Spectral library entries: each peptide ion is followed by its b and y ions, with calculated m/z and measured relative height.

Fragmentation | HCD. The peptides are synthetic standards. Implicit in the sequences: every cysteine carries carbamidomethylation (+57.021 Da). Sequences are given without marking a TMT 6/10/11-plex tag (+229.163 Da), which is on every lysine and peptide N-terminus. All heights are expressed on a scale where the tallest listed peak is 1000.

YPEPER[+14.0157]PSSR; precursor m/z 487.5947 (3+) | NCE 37
175.119 = 200 "y1"; 223.622 = 70 "y4²⁺"; 262.151 = 20 "y2"; 308.680 = 190 "y5²⁺"; 349.183 = 60 "y3";
393.234 = 690 "b1"; 421.728 = 1000 "y7²⁺"; 446.236 = 600 "y4"; 490.286 = 40 "b2"; 508.274 = 70 "b6²⁺";
534.775 = 540 "y9²⁺"; 600.317 = 40 "b8²⁺"; 619.329 = 610 "b3"; 643.833 = 100 "b9²⁺"; 716.382 = 20 "b4";
842.448 = 20 "y7"; 845.424 = 100 "b5"; 1068.543 = 10 "y9"

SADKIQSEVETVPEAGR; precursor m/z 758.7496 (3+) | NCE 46
175.119 = 620 "y1"; 232.140 = 130 "y2"; 265.140 = 20 "y5²⁺"; 303.178 = 770 "y3"; 317.202 = 330 "b1";
388.239 = 180 "b2"; 430.766 = 270 "b4²⁺"; 432.220 = 40 "y4"; 487.308 = 180 "b5²⁺"; 503.266 = 1000 "b3";
529.273 = 570 "y5"; 551.337 = 240 "b6²⁺"; 594.853 = 160 "b7²⁺"; 628.341 = 140 "y6"; 659.374 = 490 "b8²⁺";
708.909 = 90 "b9²⁺"; 729.389 = 210 "y7"; 773.430 = 90 "b10²⁺"; 858.432 = 80 "y8"; 860.524 = 30 "b4";
873.488 = 10 "b12²⁺"; 957.500 = 90 "y9"; 1086.543 = 30 "y10"; 1173.575 = 50 "y11"; 1301.633 = 20 "y12";
1414.717 = 20 "y13"

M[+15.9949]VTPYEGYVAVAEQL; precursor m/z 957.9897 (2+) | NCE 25
260.160 = 833 "y2"; 389.203 = 200 "y3"; 460.240 = 333 "y4"; 476.274 = 167 "b2"; 559.309 = 200 "y5";
577.322 = 533 "b3"; 837.438 = 267 "b5"; 892.477 = 267 "y8"; 949.499 = 300 "y9"; 966.480 = 433 "b6";
1023.502 = 733 "b7"; 1186.565 = 666 "b8"; 1285.634 = 733 "b9"; 1356.671 = 766 "b10"; 1455.739 = 1000 "b11";
1526.776 = 367 "b12"; 1655.819 = 233 "b13"

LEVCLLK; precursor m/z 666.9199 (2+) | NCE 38
343.254 = 560 "b1"; 376.276 = 850 "y1"; 472.297 = 1000 "b2"; 489.360 = 450 "y2"; 571.365 = 420 "b3";
602.444 = 270 "y3"; 731.396 = 500 "b4"; 762.474 = 480 "y4"; 844.480 = 390 "b5"; 861.543 = 320 "y5";
957.564 = 300 "b6"; 990.586 = 340 "y6"

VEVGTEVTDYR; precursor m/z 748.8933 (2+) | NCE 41
175.119 = 250 "y1"; 329.239 = 160 "b1"; 338.182 = 1000 "y2"; 453.209 = 20 "y3"; 458.281 = 280 "b2";
554.257 = 10 "y4"; 557.350 = 80 "b3"; 614.371 = 80 "b4"; 653.325 = 40 "y5"; 715.419 = 70 "b5";
844.461 = 140 "b6"; 883.416 = 10 "y7"; 940.437 = 30 "y8"; 943.530 = 20 "b7"; 1039.505 = 40 "y9";
1159.604 = 40 "b9"; 1168.548 = 30 "y10"

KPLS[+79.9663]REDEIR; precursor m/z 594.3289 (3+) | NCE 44
175.119 = 1000 "y1"; 288.203 = 960 "y2"; 294.218 = 190 "b1²⁺"; 342.744 = 30 "b2²⁺"; 399.286 = 70 "b3²⁺";
409.212 = 20 "y6²⁺"; 417.246 = 360 "y3"; 532.273 = 100 "y4"; 587.428 = 210 "b1"; 661.315 = 60 "y5"

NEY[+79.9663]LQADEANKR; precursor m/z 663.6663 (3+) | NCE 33
175.119 = 50 "y1"; 266.692 = 30 "y2²⁺"; 323.714 = 20 "y3²⁺"; 344.213 = 50 "b1"; 359.232 = 160 "y4²⁺";
423.753 = 640 "y5²⁺"; 473.256 = 50 "b2"; 481.267 = 50 "y6²⁺"; 516.785 = 60 "y7²⁺"; 580.815 = 10 "y8²⁺";
637.357 = 1000 "y9²⁺"; 716.285 = 60 "b3"; 758.872 = 40 "y10²⁺"; 823.393 = 30 "y11²⁺"; 829.369 = 50 "b4";
846.500 = 10 "y5"; 907.940 = 70 "b11²⁺"; 957.428 = 40 "b5"; 1028.465 = 20 "b6"; 1143.492 = 110 "b7";
1272.535 = 20 "b8"

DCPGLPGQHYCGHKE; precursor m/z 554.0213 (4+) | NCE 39
148.060 = 40 "y1"; 321.692 = 60 "y3²⁺"; 345.197 = 180 "b1"; 350.203 = 40 "y4²⁺"; 387.189 = 30 "y7³⁺";
430.218 = 70 "y5²⁺"; 448.882 = 40 "y9³⁺"; 481.233 = 170 "y10³⁺"; 505.228 = 910 "b2"; 505.318 = 280 "y2";
511.750 = 130 "y6²⁺"; 580.279 = 250 "y7²⁺"; 602.281 = 70 "b3"; 642.377 = 90 "y3"; 644.309 = 20 "y8²⁺";
659.302 = 1000 "b4"; 672.819 = 150 "y9²⁺"; 677.824 = 10 "b10²⁺"; 699.399 = 180 "y4"; 721.346 = 320 "y10²⁺";
772.386 = 130 "b5"; 859.429 = 210 "y5"; 1022.493 = 150 "y6"; 1159.552 = 30 "y7"

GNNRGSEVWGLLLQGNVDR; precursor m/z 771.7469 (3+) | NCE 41
175.119 = 1000 "y1"; 287.192 = 50 "b1"; 290.146 = 90 "y2"; 336.193 = 90 "b4²⁺"; 389.214 = 40 "y3";
401.235 = 60 "b2"; 408.220 = 40 "b6²⁺"; 472.741 = 420 "b7²⁺"; 515.278 = 80 "b3"; 522.275 = 190 "b8²⁺";
560.279 = 260 "y5"; 615.315 = 190 "b9²⁺"; 643.826 = 870 "b10²⁺"; 688.337 = 230 "y6"; 700.368 = 640 "b11²⁺";
756.910 = 360 "b12²⁺"; 801.421 = 380 "y7"; 813.452 = 90 "b13²⁺"; 877.481 = 40 "b14²⁺"; 914.505 = 200 "y8";
944.475 = 150 "b7"; 1043.543 = 70 "b8"; 1084.611 = 250 "y10"; 1270.690 = 100 "y11"; 1286.644 = 60 "b10";
1369.759 = 60 "y12"

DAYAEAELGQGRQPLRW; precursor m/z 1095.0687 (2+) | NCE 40
345.197 = 1000 "b1"; 361.198 = 90 "y2"; 416.234 = 730 "b2"; 571.335 = 310 "y4"; 579.298 = 620 "b3";
605.844 = 100 "y10²⁺"; 650.335 = 410 "b4"; 699.394 = 140 "y5"; 705.884 = 120 "y12²⁺"; 745.875 = 70 "b12²⁺";
779.377 = 590 "b5"; 805.924 = 50 "y14²⁺"; 850.414 = 290 "b6"; 858.431 = 30 "b14²⁺"; 887.455 = 40 "y15²⁺";
914.973 = 80 "b15²⁺"; 922.974 = 520 "y16²⁺"; 979.457 = 410 "b7"; 993.024 = 150 "b16²⁺"; 1092.541 = 130 "b8";
1149.562 = 70 "b9"; 1210.680 = 70 "y10"; 1277.621 = 50 "b10"; 1334.643 = 40 "b11"; 1410.760 = 50 "y12"

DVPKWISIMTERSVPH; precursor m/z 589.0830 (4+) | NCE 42
156.077 = 580 "y1"; 253.130 = 340 "y2"; 345.197 = 260 "b1"; 444.266 = 260 "b2"; 449.792 = 1000 "b4²⁺";
541.318 = 10 "b3"; 542.831 = 470 "b5²⁺"; 595.331 = 30 "y5"; 599.373 = 250 "b6²⁺"; 639.034 = 380 "b12³⁺";
642.889 = 380 "b7²⁺"; 668.045 = 300 "b13³⁺"; 699.431 = 120 "b8²⁺"; 701.068 = 80 "b14³⁺"; 724.374 = 20 "y6";
733.418 = 20 "b15³⁺"; 764.952 = 40 "b9²⁺"; 815.476 = 80 "b10²⁺"; 825.421 = 110 "y7"; 879.997 = 50 "b11²⁺";
956.462 = 120 "y8"; 1069.546 = 30 "y9"; 1156.578 = 100 "y10"; 1269.662 = 20 "y11"

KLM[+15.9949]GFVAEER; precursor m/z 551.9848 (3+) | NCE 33
175.119 = 520 "y1"; 294.218 = 190 "b1²⁺"; 304.162 = 1000 "y2"; 350.760 = 140 "b2²⁺"; 424.277 = 60 "b3²⁺";
433.204 = 10 "y3"; 452.788 = 40 "b4²⁺"; 504.241 = 60 "y4"; 526.322 = 150 "b5²⁺"; 575.857 = 150 "b6²⁺";
587.428 = 20 "b1"; 603.310 = 40 "y5"; 611.375 = 150 "b7²⁺"; 675.896 = 260 "b8²⁺"; 740.418 = 60 "b9²⁺";
807.400 = 80 "y7"; 954.435 = 10 "y8"; 1067.519 = 10 "y9"